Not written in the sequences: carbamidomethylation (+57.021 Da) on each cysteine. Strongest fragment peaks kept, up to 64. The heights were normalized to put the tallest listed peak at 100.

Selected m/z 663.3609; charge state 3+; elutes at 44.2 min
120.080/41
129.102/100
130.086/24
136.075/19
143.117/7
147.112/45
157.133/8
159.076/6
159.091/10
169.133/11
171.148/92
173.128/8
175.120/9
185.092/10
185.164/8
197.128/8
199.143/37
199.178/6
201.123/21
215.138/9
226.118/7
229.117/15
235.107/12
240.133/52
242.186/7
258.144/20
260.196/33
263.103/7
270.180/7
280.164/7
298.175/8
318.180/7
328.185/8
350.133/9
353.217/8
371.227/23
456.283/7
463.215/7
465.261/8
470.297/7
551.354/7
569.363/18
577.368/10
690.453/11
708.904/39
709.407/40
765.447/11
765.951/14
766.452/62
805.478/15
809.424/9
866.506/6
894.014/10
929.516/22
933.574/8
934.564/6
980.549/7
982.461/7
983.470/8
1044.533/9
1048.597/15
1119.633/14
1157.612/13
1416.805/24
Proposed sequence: ASVITTDWDAIKGEQILK - 90%
Modified residues: none
Calculated mass: 1987.0626 Da
Precursor error: -0.9 ppm
Matched intensity: 31%
Backbone bonds with an ion: 5 of 17
Measured neutral mass: 1987.061 Da
Assignments: 147.112 (y(1)), 260.196 (y(2)), 809.424 (y(14)++), 159.076 (b(2)), 258.144 (b(3)), 371.227 (b(4)), 129.102 (y(1)-H2O), 130.086 (y(1)-NH3), 242.186 (y(2)-H2O), 456.283 (y(8)-NH3++), 240.133 (b(3)-H2O), 353.217 (b(4)-H2O), 159.091 (imm W)
Another precursor seems to contribute: VVEKLPSIADKDIGFILK, 3+, precursor 662.39. Ions: 199.143 (b(2)), 328.185 (b(3)), 569.363 (b(5)), 577.368 (y(5)), 690.453 (y(6)), 805.478 (y(7)), 933.574 (y(8)), 1048.597 (y(9)), 1119.633 (y(10)), 1416.805 (y(13))

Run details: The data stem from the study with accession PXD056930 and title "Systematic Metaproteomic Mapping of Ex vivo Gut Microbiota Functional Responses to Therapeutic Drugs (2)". The sample: organism: human gut metagenome; material: feces (ex vivo cultured gut microbiota). The protein sample was treated with trypsin for digestion. Which instrument and fragmentation? Orbitrap Exploris 480 and HCD.